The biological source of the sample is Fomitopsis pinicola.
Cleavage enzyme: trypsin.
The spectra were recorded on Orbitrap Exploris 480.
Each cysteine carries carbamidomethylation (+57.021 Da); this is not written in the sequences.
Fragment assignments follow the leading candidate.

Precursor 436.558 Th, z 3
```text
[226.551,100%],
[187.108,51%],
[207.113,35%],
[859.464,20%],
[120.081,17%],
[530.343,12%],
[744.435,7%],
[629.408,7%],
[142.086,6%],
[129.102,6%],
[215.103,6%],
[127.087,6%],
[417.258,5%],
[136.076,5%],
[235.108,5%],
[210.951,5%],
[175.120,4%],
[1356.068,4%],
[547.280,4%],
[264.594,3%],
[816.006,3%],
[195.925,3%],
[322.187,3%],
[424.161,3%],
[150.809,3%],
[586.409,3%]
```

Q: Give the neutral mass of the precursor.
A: Taking the proton mass 1.00728 off the m/z and then multiplying by 3 gives 1306.652 Da.

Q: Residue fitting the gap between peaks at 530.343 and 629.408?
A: The difference is 99.065, which corresponds to valine (V), residue mass 99.068.

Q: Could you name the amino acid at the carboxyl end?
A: Arginine, symbol R.

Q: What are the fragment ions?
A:
175.120,y1 +R
417.258,y3 +NK
530.343,y4 +L
629.408,y5 +V
744.435,y6 +D
859.464,y7 +D
547.280,y9++ +SF
215.103,b2 +DV
187.108,a2
207.113,internal SF-CO
235.108,internal SF
120.081,Imm-F

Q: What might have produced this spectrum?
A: DVSFDDVLNKR (prob. 0.99)

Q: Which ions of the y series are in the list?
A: y1, y3, y4, y5, y6, y7 and y9.